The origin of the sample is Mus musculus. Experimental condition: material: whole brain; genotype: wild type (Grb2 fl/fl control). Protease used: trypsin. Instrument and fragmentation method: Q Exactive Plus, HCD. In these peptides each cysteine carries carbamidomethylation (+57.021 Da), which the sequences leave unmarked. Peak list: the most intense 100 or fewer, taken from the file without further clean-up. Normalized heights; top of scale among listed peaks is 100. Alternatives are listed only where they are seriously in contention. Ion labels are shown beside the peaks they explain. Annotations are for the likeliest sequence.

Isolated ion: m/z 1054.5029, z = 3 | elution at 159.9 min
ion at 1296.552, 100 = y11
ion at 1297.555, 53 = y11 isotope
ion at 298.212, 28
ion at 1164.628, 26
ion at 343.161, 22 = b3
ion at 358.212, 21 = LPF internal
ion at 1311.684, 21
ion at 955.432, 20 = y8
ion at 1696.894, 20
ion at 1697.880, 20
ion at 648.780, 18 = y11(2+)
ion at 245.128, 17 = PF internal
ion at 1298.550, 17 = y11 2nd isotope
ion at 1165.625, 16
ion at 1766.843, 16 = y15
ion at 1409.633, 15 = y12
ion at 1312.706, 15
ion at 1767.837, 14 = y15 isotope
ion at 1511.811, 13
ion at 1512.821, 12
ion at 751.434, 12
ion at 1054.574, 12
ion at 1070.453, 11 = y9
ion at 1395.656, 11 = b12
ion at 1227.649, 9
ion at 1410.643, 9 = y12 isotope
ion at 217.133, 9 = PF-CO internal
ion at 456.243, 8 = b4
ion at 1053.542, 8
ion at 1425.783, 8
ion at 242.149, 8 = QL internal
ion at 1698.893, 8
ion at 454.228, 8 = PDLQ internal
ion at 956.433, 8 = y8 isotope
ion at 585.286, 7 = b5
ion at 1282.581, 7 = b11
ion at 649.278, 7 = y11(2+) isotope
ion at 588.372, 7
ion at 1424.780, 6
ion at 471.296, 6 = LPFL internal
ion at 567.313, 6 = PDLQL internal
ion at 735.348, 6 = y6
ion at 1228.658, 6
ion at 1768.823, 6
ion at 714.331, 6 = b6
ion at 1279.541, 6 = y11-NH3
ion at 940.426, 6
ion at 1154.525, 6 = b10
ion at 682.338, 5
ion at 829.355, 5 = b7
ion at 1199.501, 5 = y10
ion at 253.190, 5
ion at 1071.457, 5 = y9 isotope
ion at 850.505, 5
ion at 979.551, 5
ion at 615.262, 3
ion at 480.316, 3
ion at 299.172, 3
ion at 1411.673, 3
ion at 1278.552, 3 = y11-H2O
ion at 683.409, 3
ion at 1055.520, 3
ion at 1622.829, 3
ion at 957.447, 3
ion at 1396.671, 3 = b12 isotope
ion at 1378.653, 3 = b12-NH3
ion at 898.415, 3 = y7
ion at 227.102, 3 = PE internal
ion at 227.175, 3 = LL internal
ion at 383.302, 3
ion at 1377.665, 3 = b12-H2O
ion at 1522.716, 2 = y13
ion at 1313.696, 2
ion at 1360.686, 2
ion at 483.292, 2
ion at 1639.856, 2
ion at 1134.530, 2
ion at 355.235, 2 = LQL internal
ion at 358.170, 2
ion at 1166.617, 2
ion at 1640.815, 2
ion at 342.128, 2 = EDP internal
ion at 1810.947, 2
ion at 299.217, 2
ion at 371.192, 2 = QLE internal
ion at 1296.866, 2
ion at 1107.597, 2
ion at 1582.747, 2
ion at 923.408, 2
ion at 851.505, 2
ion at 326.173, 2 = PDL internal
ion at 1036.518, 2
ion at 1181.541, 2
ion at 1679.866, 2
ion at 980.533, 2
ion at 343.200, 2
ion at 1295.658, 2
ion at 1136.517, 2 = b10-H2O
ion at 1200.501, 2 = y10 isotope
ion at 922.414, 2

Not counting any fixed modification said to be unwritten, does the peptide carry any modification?
None.

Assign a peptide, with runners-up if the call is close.
DVQLEEDPDLQLPFLLPEDGYSCDVVR
Match confidence: very strong, 99%